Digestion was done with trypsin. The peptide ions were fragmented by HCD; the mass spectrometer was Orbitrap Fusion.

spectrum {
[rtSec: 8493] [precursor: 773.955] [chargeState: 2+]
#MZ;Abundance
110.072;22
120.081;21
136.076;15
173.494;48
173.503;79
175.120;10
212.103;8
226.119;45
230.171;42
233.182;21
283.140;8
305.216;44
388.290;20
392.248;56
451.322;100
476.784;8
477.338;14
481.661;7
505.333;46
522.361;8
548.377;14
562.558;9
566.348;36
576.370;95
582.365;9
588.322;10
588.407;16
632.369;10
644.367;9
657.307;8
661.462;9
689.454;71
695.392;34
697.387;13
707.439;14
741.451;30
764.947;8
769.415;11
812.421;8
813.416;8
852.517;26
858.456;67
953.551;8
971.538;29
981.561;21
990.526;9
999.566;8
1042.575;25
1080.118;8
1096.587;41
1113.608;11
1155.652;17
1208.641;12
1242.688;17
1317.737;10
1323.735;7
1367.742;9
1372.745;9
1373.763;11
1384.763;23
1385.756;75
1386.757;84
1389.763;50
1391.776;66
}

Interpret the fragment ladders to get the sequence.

The precursor has m/z 773.955 and charge 2+, which gives a neutral mass of 1545.895 Da.

The y series goes from the C-terminus, and its starting value is water plus a proton (19.018):
y1 451.322: +432.304 = K(+304.21)
y2 566.348: +115.026 = D
y3 695.392: +129.044 = E
y4 858.456: +163.064 = Y
y5 971.538: +113.082 = L/I
y6 1042.575: +71.037 = A
y7 1155.652: +113.077 = L/I
From the end of the y ladder to the whole peptide (MH+): 391.25 = S with the terminal +304.21

From a start of one proton (1.007), the b ions read from the N-terminal end:
b1 392.248: +391.241 = S with the terminal +304.21
b2 505.333: +113.085 = L/I
b3 576.370: +71.037 = A
b4 689.454: +113.084 = L/I
b5 852.517: +163.063 = Y
b6 981.561: +129.044 = E
b7 1096.587: +115.026 = D
End of the b ladder to MH+ - H2O: 432.31 = K(+304.21)

Peptide match [+304.2071]-SLAIYEDK[+304.2071]; calc. mass 1545.890 Da. Note that the steps do not separate L from I.

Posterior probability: 99%
What each peak is: 451.322: y1+ | 576.370: b3+ | 689.454: b4+ | 858.456: y4+ | 392.248: b1+ | 505.333: b2+ | 305.216: intact tag | 1096.587: b7+ | 566.348: y2+ | 695.392: y3+ | 971.538: y5+ | 852.517: b5+ | 1042.575: y6+ | 981.561: b6+ | 1155.652: y7+ | 136.076: imm(Y) | 477.338: a2+ | 548.377: a3+ | 661.462: a4+ | 764.947: p-H2O++